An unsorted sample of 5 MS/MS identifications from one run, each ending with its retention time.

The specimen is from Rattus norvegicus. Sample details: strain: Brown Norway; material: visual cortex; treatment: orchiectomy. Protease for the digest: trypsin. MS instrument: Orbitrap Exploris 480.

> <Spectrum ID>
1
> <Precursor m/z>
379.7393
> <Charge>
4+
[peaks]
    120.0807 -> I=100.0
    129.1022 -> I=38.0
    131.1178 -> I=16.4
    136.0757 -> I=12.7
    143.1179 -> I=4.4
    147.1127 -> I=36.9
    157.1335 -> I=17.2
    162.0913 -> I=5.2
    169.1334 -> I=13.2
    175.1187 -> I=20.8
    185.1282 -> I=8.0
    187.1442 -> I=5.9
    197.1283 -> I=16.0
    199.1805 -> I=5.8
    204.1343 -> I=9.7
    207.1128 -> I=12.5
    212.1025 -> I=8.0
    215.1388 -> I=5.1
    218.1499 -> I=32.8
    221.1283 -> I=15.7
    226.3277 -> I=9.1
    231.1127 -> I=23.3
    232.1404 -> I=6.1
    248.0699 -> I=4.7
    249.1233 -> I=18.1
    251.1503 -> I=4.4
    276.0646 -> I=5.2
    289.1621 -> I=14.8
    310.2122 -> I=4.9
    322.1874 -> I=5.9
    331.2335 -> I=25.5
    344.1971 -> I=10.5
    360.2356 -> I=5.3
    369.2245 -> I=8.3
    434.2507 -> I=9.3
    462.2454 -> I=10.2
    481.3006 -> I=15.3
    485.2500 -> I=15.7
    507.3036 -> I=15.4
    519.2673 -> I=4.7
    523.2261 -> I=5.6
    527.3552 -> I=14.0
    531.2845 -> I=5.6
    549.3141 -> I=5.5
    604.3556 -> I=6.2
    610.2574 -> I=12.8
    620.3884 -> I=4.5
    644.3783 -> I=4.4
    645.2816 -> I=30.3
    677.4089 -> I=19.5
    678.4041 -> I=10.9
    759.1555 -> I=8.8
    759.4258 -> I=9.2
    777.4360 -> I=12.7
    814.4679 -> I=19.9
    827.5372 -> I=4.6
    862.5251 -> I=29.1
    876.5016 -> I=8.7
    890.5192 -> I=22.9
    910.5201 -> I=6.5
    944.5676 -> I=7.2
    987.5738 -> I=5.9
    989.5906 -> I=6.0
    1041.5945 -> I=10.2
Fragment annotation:
ion	m/z
y1	147.1127
y2	218.1499
y3	331.2335
y5	527.3552
b2	185.1282
b3	322.1874
b7	777.4360
b8	890.5192
b9	989.5906
y1-H2O	129.1022
b7-H2O	759.4258
a2	157.1335
a8	862.5251
internal-IVP	310.2122
Call: AIHNKVNIVPVIAK (very high)
Recorded at 39.2 min

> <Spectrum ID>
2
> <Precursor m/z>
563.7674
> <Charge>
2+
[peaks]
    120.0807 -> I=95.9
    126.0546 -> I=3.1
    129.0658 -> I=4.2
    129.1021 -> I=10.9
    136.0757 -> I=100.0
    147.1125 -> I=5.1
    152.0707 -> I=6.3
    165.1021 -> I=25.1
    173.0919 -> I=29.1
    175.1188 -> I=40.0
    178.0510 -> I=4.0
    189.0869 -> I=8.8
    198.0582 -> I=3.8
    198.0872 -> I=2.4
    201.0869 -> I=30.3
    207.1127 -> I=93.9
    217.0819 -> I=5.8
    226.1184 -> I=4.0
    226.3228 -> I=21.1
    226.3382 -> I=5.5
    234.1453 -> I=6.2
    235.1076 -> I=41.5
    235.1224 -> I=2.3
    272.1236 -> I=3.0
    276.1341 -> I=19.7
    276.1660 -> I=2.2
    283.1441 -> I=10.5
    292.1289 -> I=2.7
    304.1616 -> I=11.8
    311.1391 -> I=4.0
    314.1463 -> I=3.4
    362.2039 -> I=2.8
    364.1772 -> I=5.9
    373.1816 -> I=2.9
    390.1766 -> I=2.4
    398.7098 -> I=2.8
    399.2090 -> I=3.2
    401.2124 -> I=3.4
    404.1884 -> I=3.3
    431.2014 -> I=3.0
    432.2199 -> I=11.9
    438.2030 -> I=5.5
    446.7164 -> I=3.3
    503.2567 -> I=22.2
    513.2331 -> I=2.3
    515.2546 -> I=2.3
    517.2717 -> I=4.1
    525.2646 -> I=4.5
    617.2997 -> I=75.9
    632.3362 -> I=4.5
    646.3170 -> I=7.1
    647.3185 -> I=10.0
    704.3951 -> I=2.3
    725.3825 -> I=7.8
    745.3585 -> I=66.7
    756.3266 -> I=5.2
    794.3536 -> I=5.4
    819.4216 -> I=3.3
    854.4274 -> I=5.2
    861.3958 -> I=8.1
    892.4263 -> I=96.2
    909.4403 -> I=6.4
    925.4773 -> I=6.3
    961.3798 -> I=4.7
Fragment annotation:
ion	m/z
y1	175.1188
y2	304.1616
y3	432.2199
y4	503.2567
y5	617.2997
y6	745.3585
y6^2+	373.1816
y7	892.4263
y7^2+	446.7164
b2	235.1076
y6-H2O^2+	364.1772
y7-NH3^2+	438.2030
a2	207.1127
internal-FQ	276.1341
internal-YF-CO	283.1441
internal-YF	311.1391
internal-QNA	314.1463
internal-FQN	390.1766
imm F	120.0807
imm Y	136.0757
Call: AYFQNAQER (very high)
Recorded at 30.1 min

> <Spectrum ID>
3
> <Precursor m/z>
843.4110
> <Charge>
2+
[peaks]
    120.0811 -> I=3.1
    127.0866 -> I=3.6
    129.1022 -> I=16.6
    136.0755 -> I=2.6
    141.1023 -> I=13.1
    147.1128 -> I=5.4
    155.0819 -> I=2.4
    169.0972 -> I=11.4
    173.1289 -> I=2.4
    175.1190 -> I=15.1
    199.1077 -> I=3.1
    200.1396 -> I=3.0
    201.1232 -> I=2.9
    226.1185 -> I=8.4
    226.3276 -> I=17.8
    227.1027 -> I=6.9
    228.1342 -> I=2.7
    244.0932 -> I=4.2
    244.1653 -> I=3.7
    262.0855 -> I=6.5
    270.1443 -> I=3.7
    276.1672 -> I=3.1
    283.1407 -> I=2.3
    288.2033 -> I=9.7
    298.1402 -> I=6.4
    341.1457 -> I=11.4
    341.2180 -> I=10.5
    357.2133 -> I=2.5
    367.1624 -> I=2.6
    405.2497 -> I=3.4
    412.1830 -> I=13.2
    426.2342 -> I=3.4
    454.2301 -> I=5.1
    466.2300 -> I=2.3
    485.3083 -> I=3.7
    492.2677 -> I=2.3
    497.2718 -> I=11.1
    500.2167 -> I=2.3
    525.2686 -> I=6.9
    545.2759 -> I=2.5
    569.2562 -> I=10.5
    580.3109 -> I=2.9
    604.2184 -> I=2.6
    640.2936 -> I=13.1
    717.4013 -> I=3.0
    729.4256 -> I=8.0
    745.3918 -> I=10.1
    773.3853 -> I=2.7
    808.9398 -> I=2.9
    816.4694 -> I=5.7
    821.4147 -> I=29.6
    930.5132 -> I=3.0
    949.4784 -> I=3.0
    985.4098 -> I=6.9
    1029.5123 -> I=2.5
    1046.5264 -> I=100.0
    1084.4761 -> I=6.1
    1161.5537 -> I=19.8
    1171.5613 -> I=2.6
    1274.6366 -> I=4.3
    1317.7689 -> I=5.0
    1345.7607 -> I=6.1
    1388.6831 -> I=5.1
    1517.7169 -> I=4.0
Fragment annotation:
ion	m/z
y1	175.1190
y2	288.2033
y4	580.3109
y7	821.4147
y8	949.4784
y9	1046.5264
y10	1161.5537
y11	1274.6366
y12	1388.6831
y13	1517.7169
b2	169.0972
b3	298.1402
b4	412.1830
b5	525.2686
b6	640.2936
a2	141.1023
a3	270.1443
a5	497.2718
internal-PG-CO	127.0866
internal-PG	155.0819
internal-PE-CO	199.1077
internal-NI-CO	200.1396
internal-PQ	226.1185
internal-PE	227.1027
internal-NI	228.1342
internal-EN	244.0932
internal-QPG	283.1407
internal-PEN	341.1457
internal-PENI	454.2301
internal-PENID	569.2562
imm Y	136.0755
Call: APENIDPQPGSYEIR (very high)
Recorded at 52.8 min

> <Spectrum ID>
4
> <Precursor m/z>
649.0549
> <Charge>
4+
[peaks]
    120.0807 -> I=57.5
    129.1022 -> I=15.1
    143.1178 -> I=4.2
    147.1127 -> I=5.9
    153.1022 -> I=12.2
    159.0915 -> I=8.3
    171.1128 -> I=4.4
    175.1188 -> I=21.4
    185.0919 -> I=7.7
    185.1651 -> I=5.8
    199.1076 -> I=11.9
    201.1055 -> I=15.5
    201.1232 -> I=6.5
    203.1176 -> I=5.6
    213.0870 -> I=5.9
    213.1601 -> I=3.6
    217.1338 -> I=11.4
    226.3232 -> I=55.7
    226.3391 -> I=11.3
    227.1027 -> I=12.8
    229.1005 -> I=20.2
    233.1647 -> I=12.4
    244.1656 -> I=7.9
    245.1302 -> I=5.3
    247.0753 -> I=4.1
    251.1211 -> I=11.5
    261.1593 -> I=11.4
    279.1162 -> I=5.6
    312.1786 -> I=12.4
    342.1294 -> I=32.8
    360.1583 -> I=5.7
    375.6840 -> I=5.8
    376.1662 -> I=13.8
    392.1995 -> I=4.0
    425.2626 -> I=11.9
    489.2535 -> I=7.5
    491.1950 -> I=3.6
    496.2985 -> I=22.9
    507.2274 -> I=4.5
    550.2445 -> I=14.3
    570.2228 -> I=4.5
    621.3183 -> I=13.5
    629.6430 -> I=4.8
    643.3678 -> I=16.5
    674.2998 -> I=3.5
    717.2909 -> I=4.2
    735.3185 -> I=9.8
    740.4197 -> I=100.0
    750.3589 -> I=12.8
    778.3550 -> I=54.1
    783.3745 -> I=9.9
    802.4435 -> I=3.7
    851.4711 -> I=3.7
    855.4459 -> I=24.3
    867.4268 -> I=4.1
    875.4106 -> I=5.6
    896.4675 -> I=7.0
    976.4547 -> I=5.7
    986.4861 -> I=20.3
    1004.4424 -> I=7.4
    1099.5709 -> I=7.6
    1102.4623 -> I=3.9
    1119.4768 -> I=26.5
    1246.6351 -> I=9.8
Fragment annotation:
ion	m/z
y1	175.1188
y2	312.1786
y3	425.2626
y4	496.2985
y5	643.3678
y6	740.4197
y7	855.4459
y8	986.4861
y9	1099.5709
y10	1246.6351
b2	279.1162
b4	550.2445
b6	778.3550
b7	875.4106
b8	1004.4424
b9	1119.4768
a2	251.1211
a6	750.3589
a8	976.4547
internal-DP-CO	185.0919
internal-EP-CO	199.1076
internal-PM-CO	201.1055
internal-DP	213.0870
internal-EP	227.1027
internal-PM	229.1005
internal-FL-CO	233.1647
internal-LM	245.1302
internal-MD	247.0753
internal-FL	261.1593
internal-PED	342.1294
internal-LMD	360.1583
internal-PMF	376.1662
internal-MFL	392.1995
internal-PMFL	489.2535
internal-DPMF	491.1950
internal-FLMD	507.2274
internal-PEDPM	570.2228
internal-PEDPMF	717.2909
internal-PMFLMD	735.3185
imm F	120.0807
Call: FMRDVEPEDPMFLMDPFAIHR (very high)
Recorded at 89.6 min

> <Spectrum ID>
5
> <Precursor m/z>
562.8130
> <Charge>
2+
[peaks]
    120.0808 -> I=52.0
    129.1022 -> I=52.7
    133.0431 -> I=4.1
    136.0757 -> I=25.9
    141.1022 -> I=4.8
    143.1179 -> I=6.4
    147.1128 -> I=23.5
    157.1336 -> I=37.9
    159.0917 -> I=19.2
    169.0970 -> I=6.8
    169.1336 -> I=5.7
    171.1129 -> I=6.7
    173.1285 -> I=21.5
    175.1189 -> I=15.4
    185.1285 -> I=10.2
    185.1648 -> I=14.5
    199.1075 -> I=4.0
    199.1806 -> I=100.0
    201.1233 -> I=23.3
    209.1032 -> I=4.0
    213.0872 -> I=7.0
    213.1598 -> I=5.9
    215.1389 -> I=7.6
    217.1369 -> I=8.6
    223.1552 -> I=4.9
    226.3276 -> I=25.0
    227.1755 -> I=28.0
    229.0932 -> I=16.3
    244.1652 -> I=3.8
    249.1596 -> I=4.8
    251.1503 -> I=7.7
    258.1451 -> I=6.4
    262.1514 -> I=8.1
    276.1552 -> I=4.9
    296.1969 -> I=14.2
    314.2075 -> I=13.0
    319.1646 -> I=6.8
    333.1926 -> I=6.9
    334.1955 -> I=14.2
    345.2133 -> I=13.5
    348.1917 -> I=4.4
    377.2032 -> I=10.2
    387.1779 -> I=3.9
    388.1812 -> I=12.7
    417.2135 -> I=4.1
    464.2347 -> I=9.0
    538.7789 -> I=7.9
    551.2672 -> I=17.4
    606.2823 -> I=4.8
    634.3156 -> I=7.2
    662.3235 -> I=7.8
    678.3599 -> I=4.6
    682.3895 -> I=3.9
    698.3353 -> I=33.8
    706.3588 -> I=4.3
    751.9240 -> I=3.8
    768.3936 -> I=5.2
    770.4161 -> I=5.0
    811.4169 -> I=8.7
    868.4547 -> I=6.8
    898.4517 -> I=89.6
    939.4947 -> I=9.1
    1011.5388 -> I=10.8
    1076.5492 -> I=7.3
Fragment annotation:
ion	m/z
y1	147.1128
y2	276.1552
y3	377.2032
y4	464.2347
y5	551.2672
y6	698.3353
y7	811.4169
y8	898.4517
y9	1011.5388
b2	227.1755
b3	314.2075
y1-H2O	129.1022
y2-H2O	258.1451
b3-H2O	296.1969
a2	199.1806
internal-IS-CO	173.1285
internal-IS	201.1233
internal-SIF	348.1917
imm F	120.0808
Call: IISIFSSTEK (very high)
Apparently also in the isolation window: ALSLLLHAADISHPTK/3 at m/z 562.99, with b2 185.1285, y3 345.2133, y6 682.3895, y8 868.4547, y9 939.4947, y10 1076.5492
Recorded at 57.6 min